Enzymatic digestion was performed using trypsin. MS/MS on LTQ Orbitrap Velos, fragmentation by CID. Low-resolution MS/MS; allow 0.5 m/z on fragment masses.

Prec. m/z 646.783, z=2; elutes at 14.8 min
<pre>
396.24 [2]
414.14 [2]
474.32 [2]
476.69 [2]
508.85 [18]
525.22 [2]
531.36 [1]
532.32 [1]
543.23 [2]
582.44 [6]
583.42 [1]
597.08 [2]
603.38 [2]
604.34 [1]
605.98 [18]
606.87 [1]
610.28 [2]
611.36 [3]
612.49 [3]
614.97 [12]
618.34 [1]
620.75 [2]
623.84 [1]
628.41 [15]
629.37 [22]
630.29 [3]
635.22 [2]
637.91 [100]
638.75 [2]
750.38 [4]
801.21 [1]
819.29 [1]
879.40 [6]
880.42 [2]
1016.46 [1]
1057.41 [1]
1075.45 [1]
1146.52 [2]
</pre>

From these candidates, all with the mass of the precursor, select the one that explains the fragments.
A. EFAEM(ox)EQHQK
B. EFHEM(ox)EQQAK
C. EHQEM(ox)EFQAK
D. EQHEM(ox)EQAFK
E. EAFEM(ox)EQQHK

Answer B: EFHEM(ox)EQQAK. Matched b and y ions per candidate: 5 for A, 12 for B, 4 for C, 2 for D and 3 for E.

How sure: 0.99
Identified fragments: y4 at 474.32 | y5 at 603.38 | y6 at 750.38 | y7 at 879.40 | y8^2 at 508.85 | y9^2 at 582.44 | b3 at 414.14 | b6 at 819.29 | b8 at 1075.45 | b3-18 at 396.24 | precursor-18^2 at 637.91 | y5 iso1 at 604.34 | y7 iso1 at 880.42